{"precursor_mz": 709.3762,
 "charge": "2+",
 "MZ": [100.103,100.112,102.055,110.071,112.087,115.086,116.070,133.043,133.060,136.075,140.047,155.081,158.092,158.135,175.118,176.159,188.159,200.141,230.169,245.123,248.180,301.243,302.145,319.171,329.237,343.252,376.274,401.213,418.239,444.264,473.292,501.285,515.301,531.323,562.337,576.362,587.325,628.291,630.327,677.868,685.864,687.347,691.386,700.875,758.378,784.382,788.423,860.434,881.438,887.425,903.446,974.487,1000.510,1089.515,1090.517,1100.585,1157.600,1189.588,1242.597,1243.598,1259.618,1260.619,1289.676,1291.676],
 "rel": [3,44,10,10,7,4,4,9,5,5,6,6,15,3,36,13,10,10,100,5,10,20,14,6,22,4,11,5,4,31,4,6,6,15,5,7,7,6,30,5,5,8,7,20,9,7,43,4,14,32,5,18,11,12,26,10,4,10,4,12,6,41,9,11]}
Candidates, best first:
1. [+229.1629]-VDADGAELVGSR, 0.99
Mods: a TMT 6/10/11-plex tag on the N-terminus; Molecular formula: C56[13C]4H101N16[15N]O22; Intensity explained: 54%; Source protein: Thyroglobulin type-1 domain-containing protein (NEMVEDRAFT_v1g113598, A7SCV6); Stretches of unproven order: G10-S11
Annotated peaks:
immonium E: 102.055
immonium R-NH3: 112.087
y1-NH3: 158.092
y1: 175.118
tag ion: 230.169
y2-NH3: 245.123
a1: 301.243
y3-NH3: 302.145
y3: 319.171
b1: 329.237
y4-NH3: 401.213
y4: 418.239
b2: 444.264
b3: 515.301
y5: 531.323
b4: 630.327
b5: 687.347
b6: 758.378
y8: 788.423
b7: 887.425
y9: 903.446
y10: 974.487
b8: 1000.510
y11: 1089.515

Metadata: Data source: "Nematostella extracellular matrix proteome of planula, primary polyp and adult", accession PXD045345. The sample is from Nematostella vectensis. Sample conditions: material: decellularized mesoglea (extracellular matrix). The digestion used trypsin. Mass spectrometer: Q Exactive.